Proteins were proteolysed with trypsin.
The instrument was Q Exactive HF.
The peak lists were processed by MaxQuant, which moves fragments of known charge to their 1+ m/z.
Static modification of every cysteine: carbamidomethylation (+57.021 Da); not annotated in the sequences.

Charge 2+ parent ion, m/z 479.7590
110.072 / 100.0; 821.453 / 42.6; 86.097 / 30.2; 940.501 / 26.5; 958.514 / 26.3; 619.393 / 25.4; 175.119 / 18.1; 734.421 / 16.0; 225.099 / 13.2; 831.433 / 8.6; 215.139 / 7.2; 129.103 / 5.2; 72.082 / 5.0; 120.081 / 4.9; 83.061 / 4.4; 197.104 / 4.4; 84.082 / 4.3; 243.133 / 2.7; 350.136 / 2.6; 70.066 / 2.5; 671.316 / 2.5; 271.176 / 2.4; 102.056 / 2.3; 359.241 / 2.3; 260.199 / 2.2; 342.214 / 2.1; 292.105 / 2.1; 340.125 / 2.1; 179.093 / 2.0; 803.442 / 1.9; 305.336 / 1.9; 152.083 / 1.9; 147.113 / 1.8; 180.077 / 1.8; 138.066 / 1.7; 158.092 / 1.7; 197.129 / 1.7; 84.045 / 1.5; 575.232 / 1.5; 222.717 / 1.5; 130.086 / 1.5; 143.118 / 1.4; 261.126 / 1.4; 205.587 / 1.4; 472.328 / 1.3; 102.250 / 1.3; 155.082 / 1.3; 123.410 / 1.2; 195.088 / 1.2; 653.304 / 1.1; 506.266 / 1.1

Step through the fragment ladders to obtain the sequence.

A precursor at m/z 479.7590 with charge 2+ means a neutral mass of 957.503 Da.

The y-ion series, read from the C-terminus, with a start of 19.018 (water plus a proton):
y1 175.119: +156.101 = R
y3 359.241: +184.122 = possibly A + L/I
y4 472.328: +113.087 = L/I
y5 619.393: +147.065 = F
y6 734.421: +115.028 = D
y7 821.453: +87.032 = S
Mass difference, last y ion to MH+: 137.06 = H

Here is the b series, read from the N-terminus and starting from a proton (1.007):
b2 225.099: +224.092 = possibly H + S
b3 340.125: +115.026 = D
b 671.316: +331.191 = a gap that this step does not resolve
The gap from the last b ion to the whole peptide (MH+, less water) is 269.18, which corresponds to possibly L/I + R

Given the precursor mass, the b ion at 671.316 and the y ion at 359.241 break bonds that are 71.04 apart: A
Given the precursor mass, the b ion at 671.316 and the y ion at 175.119 break bonds that are 113.08 apart: L/I

The peptide matched here is HSDFLAIR; its mass is calculated as 957.503 Da. These steps cannot tell L from I.

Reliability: 99%
Identified fragments:
mz,ion
110.072,Imm-H
821.453,y7
86.097,Imm-L/I
958.514,parent
619.393,y5
175.119,y1
734.421,y6
225.099,b2
120.081,Imm-F
197.104,a2
350.136,SDF internal
671.316,b6
271.176,y2-NH3
359.241,y3
342.214,y3-NH3
340.125,b3
803.442,y7-H2O
158.092,y1-NH3
472.328,y4
653.304,b6-H2O